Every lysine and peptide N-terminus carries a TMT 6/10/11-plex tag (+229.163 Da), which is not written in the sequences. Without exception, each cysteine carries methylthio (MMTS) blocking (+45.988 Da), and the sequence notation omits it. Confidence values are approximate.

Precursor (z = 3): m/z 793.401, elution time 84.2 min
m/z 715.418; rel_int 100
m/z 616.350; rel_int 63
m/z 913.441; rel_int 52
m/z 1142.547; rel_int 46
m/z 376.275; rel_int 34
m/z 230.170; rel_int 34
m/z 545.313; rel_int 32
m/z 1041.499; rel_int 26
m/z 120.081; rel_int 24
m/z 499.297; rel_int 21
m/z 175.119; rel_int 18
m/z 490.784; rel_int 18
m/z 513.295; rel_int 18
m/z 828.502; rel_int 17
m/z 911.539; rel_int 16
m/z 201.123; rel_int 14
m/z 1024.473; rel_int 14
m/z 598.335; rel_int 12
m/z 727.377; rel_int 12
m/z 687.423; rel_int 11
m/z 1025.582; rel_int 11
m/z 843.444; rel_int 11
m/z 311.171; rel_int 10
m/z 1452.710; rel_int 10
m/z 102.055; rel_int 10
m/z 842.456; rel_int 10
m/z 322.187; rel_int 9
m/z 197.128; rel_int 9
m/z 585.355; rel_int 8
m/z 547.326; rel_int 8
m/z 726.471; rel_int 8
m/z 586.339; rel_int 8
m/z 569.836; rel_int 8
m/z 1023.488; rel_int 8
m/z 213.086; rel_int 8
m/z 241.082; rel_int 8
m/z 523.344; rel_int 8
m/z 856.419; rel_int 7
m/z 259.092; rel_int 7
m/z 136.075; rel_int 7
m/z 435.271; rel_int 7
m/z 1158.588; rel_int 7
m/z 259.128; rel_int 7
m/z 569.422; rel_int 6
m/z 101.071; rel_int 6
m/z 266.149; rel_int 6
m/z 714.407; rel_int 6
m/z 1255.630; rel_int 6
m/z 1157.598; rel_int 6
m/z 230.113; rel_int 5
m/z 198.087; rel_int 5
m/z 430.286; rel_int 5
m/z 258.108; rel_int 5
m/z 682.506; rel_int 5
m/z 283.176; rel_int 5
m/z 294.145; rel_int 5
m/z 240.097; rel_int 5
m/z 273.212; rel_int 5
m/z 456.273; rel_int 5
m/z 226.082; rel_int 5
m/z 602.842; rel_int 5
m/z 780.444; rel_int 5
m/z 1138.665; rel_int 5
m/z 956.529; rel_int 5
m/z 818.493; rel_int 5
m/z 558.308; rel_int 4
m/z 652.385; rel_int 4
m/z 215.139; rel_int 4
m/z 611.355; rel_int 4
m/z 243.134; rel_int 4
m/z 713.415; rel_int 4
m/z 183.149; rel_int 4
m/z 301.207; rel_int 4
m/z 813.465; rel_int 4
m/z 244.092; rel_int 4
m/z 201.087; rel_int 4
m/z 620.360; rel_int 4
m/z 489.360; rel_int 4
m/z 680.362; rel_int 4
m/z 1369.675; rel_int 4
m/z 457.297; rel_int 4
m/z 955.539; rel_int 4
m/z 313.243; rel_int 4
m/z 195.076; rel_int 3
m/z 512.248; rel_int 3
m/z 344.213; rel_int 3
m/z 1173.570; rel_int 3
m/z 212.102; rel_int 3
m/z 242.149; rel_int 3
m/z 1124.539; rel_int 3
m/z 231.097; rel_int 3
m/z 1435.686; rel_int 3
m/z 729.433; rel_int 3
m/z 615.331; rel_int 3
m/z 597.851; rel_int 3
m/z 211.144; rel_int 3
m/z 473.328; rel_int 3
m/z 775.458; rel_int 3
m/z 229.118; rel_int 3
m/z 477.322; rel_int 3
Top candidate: SLDAVIT[Phospho]NLTQGEEYLFR
Assignment confidence: 0.99
Formula: C100[13C]4H166N24[15N]O36P
Explained intensity: 63%
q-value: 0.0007
Measured neutral mass: 2377.181 Da
Peak identities:
175.119 → y1
322.187 → y2
435.271 → y3
598.335 → y4
727.377 → y5
856.419 → y6
913.441 → y7
1041.499 → y8
1142.547 → y9
1255.630 → y10
1369.675 → y11
430.286 → b2
545.313 → b3
616.350 → b4
715.418 → b5
828.502 → b6
1023.488 → y8-18
1024.473 → y8-17
512.248 → y8-18^2
1124.539 → y9-18
1452.710 → y12-98
911.539 → b7-98
1025.582 → b8-98
1138.665 → b9-98
687.423 → a5
197.128 → int. LT-18
201.123 → int. LD-28
212.102 → int. TQ-18
215.139 → int. LT
229.118 → int. LD
230.113 → int. TQ
231.097 → int. EE-28
241.082 → int. EE-18
259.092 → int. EE
101.071 → imm Q
102.055 → imm E
120.081 → imm F
136.075 → imm Y
230.170 → tag ion

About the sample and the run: Biological source: Mus musculus. Experimental condition: strain: C57BL/6J; material: quadriceps muscle; extract: TiO2 phosphopeptide enrichment (acetyl-lysine flow-through); sex: female; mixed groups: young, aged, aged + Corylin, pooled reference. Peptides were generated by digestion with trypsin. Note that the instrument was Orbitrap Fusion Lumos.